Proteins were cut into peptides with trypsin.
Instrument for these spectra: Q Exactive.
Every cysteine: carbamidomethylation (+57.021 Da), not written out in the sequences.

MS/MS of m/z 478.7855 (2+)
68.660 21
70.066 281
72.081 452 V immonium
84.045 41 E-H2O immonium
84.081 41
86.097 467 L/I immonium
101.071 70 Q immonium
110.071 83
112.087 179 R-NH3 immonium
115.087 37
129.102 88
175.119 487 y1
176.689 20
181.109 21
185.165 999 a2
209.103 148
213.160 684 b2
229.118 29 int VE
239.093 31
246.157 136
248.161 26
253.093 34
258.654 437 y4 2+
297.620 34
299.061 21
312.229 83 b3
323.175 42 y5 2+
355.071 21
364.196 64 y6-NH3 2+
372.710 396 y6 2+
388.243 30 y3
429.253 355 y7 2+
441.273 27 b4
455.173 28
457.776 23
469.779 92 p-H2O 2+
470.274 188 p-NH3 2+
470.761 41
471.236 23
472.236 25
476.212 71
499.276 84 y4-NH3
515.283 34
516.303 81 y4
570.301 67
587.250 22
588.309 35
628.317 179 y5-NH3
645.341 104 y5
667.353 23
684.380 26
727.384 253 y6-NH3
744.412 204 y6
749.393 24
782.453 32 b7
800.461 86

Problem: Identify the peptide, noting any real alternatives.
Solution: VIVEQGRR (near certain)